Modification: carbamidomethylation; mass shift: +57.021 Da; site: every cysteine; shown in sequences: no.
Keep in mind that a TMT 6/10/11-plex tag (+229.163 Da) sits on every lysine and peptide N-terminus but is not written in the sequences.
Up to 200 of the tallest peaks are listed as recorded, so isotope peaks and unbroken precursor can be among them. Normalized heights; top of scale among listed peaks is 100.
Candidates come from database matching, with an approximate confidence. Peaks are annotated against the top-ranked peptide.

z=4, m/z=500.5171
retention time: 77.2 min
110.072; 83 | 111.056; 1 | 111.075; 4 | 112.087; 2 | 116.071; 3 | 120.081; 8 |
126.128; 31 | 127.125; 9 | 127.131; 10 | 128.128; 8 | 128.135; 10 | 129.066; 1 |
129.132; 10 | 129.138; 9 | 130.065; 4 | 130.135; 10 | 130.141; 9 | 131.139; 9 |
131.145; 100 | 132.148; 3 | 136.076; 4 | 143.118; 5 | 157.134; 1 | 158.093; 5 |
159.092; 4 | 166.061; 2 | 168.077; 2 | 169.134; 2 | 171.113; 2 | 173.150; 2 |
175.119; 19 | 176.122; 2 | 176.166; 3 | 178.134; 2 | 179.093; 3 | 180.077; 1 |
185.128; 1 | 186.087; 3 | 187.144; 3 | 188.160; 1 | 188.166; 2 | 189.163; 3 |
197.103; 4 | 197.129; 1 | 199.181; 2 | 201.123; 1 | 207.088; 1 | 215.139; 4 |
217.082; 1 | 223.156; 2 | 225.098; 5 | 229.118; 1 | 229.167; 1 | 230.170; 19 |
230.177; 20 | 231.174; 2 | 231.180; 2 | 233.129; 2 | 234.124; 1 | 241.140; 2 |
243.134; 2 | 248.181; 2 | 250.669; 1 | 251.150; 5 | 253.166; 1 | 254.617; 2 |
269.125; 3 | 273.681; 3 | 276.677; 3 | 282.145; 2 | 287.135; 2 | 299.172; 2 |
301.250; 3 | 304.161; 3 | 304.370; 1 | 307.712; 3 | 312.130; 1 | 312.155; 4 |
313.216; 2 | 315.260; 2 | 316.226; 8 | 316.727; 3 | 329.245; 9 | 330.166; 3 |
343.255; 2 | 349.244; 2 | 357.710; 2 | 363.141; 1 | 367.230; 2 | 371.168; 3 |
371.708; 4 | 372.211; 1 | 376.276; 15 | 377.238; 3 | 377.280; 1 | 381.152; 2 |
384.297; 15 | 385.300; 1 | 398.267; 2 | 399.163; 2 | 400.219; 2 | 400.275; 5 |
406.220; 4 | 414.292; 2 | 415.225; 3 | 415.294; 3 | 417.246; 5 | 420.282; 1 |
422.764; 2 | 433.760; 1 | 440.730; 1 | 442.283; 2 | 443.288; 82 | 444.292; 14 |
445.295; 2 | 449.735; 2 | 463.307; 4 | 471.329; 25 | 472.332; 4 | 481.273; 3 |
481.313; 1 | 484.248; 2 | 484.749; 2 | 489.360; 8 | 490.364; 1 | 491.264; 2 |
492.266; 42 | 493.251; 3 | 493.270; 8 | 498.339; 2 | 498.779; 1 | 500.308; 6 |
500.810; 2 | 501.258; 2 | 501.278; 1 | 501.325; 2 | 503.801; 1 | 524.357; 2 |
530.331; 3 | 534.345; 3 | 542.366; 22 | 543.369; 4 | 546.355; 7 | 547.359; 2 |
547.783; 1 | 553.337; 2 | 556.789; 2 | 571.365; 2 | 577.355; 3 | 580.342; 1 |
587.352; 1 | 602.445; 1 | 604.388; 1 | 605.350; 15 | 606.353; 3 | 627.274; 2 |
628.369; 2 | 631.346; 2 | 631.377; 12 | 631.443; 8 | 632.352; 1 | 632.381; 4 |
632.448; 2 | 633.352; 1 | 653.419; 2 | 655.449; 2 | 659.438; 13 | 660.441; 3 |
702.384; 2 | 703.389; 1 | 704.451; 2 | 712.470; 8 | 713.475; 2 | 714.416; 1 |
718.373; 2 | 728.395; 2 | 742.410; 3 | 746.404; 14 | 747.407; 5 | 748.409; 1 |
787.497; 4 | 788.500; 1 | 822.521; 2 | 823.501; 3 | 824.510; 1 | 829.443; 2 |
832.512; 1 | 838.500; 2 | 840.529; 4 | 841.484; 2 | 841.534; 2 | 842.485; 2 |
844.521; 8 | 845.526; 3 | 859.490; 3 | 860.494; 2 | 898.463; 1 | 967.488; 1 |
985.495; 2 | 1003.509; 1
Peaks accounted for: 110.072: immonium H | 111.075: immonium H 13C | 112.087: immonium R-NH3 | 120.081: immonium F | 126.128: tag reporter | 127.125: tag reporter | 127.131: tag reporter | 128.128: tag reporter | 128.135: tag reporter | 129.132: tag reporter | 129.138: tag reporter | 130.135: tag reporter | 130.141: tag reporter | 131.139: tag reporter | 131.145: tag reporter | 132.148: tag reporter 13C | 158.093: y1-NH3 | 175.119: y1 | 176.122: y1 13C | 230.170: intact tag | 231.174: intact tag 13C | 287.135: y2-NH3 | 304.161: y2 | 312.130: internal-HSS | 312.155: internal-IDT-H2O | 330.166: internal-IDT | 349.244: a1 | 371.708: b4++ | 372.211: b4++ 13C | 377.238: b1 | 399.163: internal-HSSS | 400.219: y3-NH3 | 406.220: b5-H2O++ | 415.225: b5++ | 417.246: y3 | 449.735: b6-H2O++ | 492.266: b2 | 493.251: b7-H2O++ | 493.270: b2 13C | 498.779: y8++ | 530.331: y4 | 577.355: a3 | 605.350: b3 | 606.353: b3 13C | 631.377: y5 | 632.381: y5 13C | 714.416: a4 | 728.395: y6-H2O | 742.410: b4 | 746.404: y6 | 747.407: y6 13C | 748.409: y6 13C2 | 829.443: b5 | 841.484: y7-H2O | 859.490: y7 | 860.494: y7 13C | 898.463: b6-H2O | 985.495: b7-H2O | 1003.509: b7
Best hit: FDLHSSSHIDTLLER 99%
Calculated monoisotopic mass: 1998.0373 Da; Matched intensity: 50%; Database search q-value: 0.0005; Measured neutral mass: 1998.039 Da; Order not shown by the fragments: none

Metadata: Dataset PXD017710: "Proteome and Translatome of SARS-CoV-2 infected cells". Organism(s): Homo sapiens. Sample details: run type: fraction series; material: cells; fraction: 7. Enzyme used for proteolysis: trypsin. The fragmentation method was HCD, and the measurements were made on Q Exactive HF.